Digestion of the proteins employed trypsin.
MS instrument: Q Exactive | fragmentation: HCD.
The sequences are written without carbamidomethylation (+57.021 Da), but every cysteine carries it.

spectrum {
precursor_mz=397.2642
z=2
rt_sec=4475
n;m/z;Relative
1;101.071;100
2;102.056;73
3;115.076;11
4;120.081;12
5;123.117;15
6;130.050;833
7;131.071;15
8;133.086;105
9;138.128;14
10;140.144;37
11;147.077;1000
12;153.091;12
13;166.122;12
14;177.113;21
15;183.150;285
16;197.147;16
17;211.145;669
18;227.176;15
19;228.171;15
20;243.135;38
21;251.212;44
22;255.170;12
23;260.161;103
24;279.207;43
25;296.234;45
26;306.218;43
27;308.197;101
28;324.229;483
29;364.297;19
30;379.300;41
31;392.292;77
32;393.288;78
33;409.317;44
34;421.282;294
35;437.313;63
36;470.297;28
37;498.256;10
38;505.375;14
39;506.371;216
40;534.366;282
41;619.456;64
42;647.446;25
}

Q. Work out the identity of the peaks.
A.
147.077  y1 +Q
260.161  y2 +L
470.297  y4 +PL
227.176  b2 +LL
324.229  b3 +P
421.282  b4 +P
534.366  b5 +L
647.446  b6 +L
130.050  y1-NH3
243.135  y2-NH3
306.218  b3-H2O
296.234  a3
393.288  a4
506.371  a5
619.456  a6
183.150  internal LP-CO
211.145  internal LP
308.197  internal LPP
101.071  Imm-Q

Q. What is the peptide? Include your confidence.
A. LLPPLLQ (fairly confident, 90%)

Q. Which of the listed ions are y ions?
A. y1, y2 and y4.

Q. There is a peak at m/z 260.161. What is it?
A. The peak at m/z 260.161 comes from y2, that is, the last 2 residues (LQ), charge 1+.